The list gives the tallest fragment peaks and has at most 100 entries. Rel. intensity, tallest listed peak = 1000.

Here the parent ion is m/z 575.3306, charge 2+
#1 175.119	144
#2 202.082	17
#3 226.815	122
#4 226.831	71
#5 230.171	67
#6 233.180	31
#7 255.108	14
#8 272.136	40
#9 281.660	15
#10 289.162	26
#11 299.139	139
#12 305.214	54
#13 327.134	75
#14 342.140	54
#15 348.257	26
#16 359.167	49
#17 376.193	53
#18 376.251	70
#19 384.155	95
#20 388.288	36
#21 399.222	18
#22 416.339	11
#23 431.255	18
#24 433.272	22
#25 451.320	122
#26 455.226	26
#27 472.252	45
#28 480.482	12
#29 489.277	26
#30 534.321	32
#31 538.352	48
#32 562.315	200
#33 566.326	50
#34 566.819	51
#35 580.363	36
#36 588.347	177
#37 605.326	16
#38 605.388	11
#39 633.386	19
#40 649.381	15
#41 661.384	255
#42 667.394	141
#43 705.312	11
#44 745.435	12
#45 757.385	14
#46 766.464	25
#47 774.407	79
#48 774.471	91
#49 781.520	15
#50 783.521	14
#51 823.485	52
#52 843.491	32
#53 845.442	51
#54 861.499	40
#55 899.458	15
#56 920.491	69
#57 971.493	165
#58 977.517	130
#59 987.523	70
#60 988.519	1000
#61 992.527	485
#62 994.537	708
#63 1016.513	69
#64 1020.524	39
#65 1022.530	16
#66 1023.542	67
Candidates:
  (tmtpro)-AGEVLSNR (high)
Mods: a TMTpro tag on the N-terminus; Chemical formula: C42[13C]7H85N13[15N]2O16; Precursor error: -0.7 ppm; Share of listed intensity explained: 28%; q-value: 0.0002; Neutral mass: 1148.647 Da; Order not shown by the fragments: none
What each peak is: y1+ 175.119, y2-NH3+ 272.136, y2+ 289.162, whole tag 305.214, a1+ 348.257, y3-NH3+ 359.167, y3+ 376.193, b1+ 376.251, internal GEVL 399.222, b2+ 433.272, y4-NH3+ 472.252, y4+ 489.277, a3+ 534.321, b3+ 562.315, precursor-H2O++ 566.326, precursor-NH3++ 566.819, y5+ 588.347, a4+ 633.386, b4+ 661.384, y7-NH3+ 757.385, y7+ 774.407, b5+ 774.471, b6-H2O+ 843.491, b6+ 861.499

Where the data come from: The peptides come from proteins digested with trypsin. MS/MS acquired on Orbitrap Fusion Lumos.